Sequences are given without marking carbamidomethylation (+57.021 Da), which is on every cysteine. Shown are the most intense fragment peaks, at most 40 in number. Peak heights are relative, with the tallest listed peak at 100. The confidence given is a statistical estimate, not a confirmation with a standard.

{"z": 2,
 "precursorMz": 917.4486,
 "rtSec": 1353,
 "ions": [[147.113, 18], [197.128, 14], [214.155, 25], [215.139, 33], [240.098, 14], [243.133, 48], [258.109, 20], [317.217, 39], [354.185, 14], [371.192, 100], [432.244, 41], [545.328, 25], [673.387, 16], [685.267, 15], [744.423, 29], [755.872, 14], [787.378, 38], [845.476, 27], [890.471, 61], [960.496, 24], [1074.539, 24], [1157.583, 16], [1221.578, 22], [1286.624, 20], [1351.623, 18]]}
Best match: IEQLEM(ox)NDTAQLDGLK (0.99)
Calculated monoisotopic mass: 1832.8826 Da; Mass error: +0.0 ppm; Share of listed intensity explained: 78%; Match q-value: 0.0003; Residues the ladder does not order: I1-E2, L4-E5, G14-L15
Fragment annotation:
y1: 147.11
a2: 215.14
int. EQ-H2O: 240.10
b2: 243.13
int. EQ: 258.11
y3: 317.22
b3: 371.19
y4: 432.24
y5: 545.33
y6: 673.39
y7: 744.42
y14-H2O++: 787.38
y8: 845.48
y9: 960.50
y10: 1074.54
y11-CH4SO: 1157.58
y11: 1221.58
y12-CH4SO: 1286.62

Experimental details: Metaproteomic analysis of biological traces recovered from historical garments to identify proteins from humans, microbes and other organisms. Thirteen textile samples were analysed. Sample details: material: biological traces on historical clothing; extract: SDS-PAGE single band, trypsin digest. The digestion used trypsin. MS used: Orbitrap Astral.